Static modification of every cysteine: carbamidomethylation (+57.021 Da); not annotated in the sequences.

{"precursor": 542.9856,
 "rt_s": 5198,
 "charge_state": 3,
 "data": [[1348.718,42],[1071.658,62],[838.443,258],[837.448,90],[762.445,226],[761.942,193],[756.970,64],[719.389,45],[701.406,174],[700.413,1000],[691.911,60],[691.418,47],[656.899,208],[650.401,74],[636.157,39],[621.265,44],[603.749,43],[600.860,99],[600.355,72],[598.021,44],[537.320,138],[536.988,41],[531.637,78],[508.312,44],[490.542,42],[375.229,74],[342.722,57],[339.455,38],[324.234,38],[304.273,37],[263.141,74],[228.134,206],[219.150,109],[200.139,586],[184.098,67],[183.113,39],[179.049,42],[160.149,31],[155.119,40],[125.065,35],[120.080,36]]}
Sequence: NLSLQTGTKPVLKK(+100.02), probability 80% or NLSLQTGTKPVLK(+100.02)K, probability 10%
Source protein: Cytochrome b-c1 complex subunit 1, mitochondrial (COR1, P07256)
Residues: 227-240
Organism: Saccharomyces cerevisiae
Precursor neutral mass: 1625.935 Da
Matched peaks under the best match:
  200.139 a2
  228.134 b2
  342.722 y5 2+
  375.229 y2
  536.988 precursor-H2O 3+
  537.320 precursor-NH3 3+
  600.355 y10 2+
  600.860 y10 2+ M+1
  656.899 y11 2+
  691.418 y12-H2O 2+
  691.911 y12-NH3 2+
  700.413 y12 2+
  756.970 y13 2+
  1071.658 y9

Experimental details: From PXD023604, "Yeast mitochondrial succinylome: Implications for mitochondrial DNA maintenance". The specimen is from Saccharomyces cerevisiae. Conditions of this sample: material: mitochondria (mitoplasts); genotype: wild type; extract: anti-succinyllysine enrichment. Digest: trypsin. Measured on LTQ Orbitrap Elite (HCD).